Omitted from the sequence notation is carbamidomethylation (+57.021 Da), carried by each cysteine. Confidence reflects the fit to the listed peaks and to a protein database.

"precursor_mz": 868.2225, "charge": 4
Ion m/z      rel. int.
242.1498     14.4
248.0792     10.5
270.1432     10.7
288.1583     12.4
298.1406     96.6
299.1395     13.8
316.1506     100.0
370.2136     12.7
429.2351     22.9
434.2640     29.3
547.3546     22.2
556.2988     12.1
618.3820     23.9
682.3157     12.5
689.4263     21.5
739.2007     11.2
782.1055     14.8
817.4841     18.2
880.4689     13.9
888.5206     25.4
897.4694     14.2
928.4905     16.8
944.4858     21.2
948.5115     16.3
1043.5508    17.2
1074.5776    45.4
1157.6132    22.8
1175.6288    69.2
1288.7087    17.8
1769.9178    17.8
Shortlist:
* DSIIPNSLFSALNVNIGGLQQLTGEAQAALSSIK - 0.90
PTMs: none
Bond coverage: 11 of 33
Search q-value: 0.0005
Source protein: Vitellogenin B (A0A4Y5R7W2)
Fragment matches:
- 242.1498: int. LQ
- 288.1583: a3
- 298.1406: b3-18
- 316.1506: b3
- 429.2351: b4
- 434.2640: y4
- 547.3546: y5
- 618.3820: y6
- 689.4263: y7
- 817.4841: y8
- 888.5206: y9
- 1074.5776: y11
- 1157.6132: y12-18
- 1175.6288: y12
- 1288.7087: y13

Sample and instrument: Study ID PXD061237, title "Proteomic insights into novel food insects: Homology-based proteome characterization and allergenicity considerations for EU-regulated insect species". Six edible insect species were profiled by nanoflow LC-MS/MS to build homology-based protein databases and detect allergens. The design compares species rather than treatments. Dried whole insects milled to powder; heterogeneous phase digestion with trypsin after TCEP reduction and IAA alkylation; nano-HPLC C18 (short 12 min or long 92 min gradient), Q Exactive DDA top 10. Recorded for this sample: material: dried whole insect powder. The proteins were cleaved with trypsin. Measurements were performed with Q Exactive HF as the instrument.